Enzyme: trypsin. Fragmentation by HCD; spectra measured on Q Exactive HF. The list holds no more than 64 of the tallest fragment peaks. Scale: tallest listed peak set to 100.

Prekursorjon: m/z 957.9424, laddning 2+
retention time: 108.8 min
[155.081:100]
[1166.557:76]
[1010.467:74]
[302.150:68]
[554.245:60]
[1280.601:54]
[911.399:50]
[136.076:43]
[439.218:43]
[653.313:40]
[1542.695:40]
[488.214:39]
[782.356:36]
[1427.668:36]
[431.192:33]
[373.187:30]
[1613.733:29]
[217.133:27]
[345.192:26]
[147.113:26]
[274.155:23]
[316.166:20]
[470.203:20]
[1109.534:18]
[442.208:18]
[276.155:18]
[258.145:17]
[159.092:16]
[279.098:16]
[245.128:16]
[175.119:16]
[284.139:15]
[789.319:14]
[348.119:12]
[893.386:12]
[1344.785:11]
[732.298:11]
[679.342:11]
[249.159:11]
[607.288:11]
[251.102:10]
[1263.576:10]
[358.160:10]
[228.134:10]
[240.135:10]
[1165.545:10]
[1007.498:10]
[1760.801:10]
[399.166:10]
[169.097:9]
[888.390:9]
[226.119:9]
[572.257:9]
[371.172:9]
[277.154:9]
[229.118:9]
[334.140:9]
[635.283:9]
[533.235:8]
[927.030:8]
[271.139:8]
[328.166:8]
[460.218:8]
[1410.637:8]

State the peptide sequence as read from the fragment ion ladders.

The precursor appears at m/z 957.9424 with charge 2+; its neutral mass is 1913.870 Da.

Here is the y series, read from the C-terminus and starting from water plus a proton (19.018):
y1 147.113: +128.095 = K
y2 276.155: +129.042 = E
y3 439.218: +163.063 = Y
y4 554.245: +115.027 = D
y5 653.313: +99.068 = V
y6 782.356: +129.043 = E
y7 911.399: +129.043 = E
y8 1010.467: +99.068 = V
y9 1109.534: +99.067 = V
y10 1166.557: +57.023 = G
y11 1280.601: +114.044 = N
y12 1427.668: +147.067 = F
y13 1542.695: +115.027 = D
y14 1613.733: +71.038 = A
y15 1760.801: +147.068 = F
Spacing between the final y ion and MH+: 154.08 = possibly G + P (order not shown)

b series, reading in from the N-terminus, initial value a proton (1.007):
b2 155.081: +154.074 = possibly G + P (order not shown)
b3 302.150: +147.069 = F
b4 373.187: +71.037 = A
b5 488.214: +115.027 = D
b6 635.283: +147.069 = F

What the steps support is <gap 154.074>FADFNGVVEEVDYEK; they leave the rest open.

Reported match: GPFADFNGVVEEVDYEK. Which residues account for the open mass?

154.074 = GP (calculated 154.074)
Its calculated mass is 1913.868 Da, and the precursor gives 1913.870.

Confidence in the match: very high, 99%
Peak labels:
- y1+, 147.113
- y2+, 276.155
- y3+, 439.218
- y4+, 554.245
- y5+, 653.313
- y6+, 782.356
- y7+, 911.399
- y8+, 1010.467
- y9+, 1109.534
- y10+, 1166.557
- y11+, 1280.601
- y12+, 1427.668
- y13+, 1542.695
- y14+, 1613.733
- y15+, 1760.801
- b2+, 155.081
- b3+, 302.150
- b4+, 373.187
- b5+, 488.214
- b6+, 635.283
- y2-H2O+, 258.145
- y7-H2O+, 893.386
- y11-NH3+, 1263.576
- y12-NH3+, 1410.637
- b3-H2O+, 284.139
- b5-H2O+, 470.203
- b7-NH3+, 732.298
- b8-NH3+, 789.319
- b9-NH3+, 888.390
- a3+, 274.155
- a4+, 345.192
- a5+, 460.218
- a6+, 607.288
- int. PF-CO, 217.133
- int. VE, 229.118
- int. PF, 245.128
- int. DY-CO, 251.102
- int. NGV, 271.139
- int. DY, 279.098
- int. PFA, 316.166
- int. FAD, 334.140
- int. VEE, 358.160
- int. PFAD, 431.192
- imm Y, 136.076